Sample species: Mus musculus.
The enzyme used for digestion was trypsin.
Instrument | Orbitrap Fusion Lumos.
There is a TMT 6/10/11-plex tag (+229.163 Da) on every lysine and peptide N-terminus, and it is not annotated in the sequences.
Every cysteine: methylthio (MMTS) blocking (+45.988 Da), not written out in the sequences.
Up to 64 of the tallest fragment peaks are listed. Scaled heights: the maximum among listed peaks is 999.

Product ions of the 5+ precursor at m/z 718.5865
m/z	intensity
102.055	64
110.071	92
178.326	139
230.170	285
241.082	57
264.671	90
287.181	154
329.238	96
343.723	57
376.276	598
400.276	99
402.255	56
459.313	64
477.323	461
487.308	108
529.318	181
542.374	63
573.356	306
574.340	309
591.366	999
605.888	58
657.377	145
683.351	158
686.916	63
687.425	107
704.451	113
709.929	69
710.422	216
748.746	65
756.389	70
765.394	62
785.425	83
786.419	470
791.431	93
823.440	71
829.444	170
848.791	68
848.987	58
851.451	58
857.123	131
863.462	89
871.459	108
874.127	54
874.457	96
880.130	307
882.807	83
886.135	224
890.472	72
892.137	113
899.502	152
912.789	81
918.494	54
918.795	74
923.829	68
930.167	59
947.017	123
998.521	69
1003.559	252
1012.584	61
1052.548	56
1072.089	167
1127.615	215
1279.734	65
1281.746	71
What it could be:
1. VAEQELLDAS[+79.9663]ERVQLLHTQNTSLINTK: very high
Formula: C146[13C]8H261N40[15N]2O53P | Monoisotopic mass: 3587.8966 Da | Bonds covered: 13 of 26 | From protein: Myosin-4 (Myh4, Q5SX39) | Location: 1705-1731 | Species: Mus musculus | Residues the ladder does not order: A9-L16, H17-L23
Fragment matches: 376.276 -> y1+, 477.323 -> y2+, 591.366 -> y3+, 704.451 -> y4+, 329.238 -> b1+, 400.276 -> b2+, 529.318 -> b3+, 657.377 -> b4+, 786.419 -> b5+, 899.502 -> b6+, 1012.584 -> b7+, 1127.615 -> b8+, 1052.548 -> b16++, 459.313 -> y2-H2O+, 573.356 -> y3-H2O+, 574.340 -> y3-NH3+, 287.181 -> y3-H2O++, 687.425 -> y4-NH3+, 343.723 -> y4-H2O++, 890.472 -> b14-H3PO4++, 947.017 -> b15-H3PO4++, 1003.559 -> b16-H3PO4++, 1072.089 -> b17-H3PO4++, 102.055 -> immonium E, 110.071 -> immonium H, 230.170 -> whole tag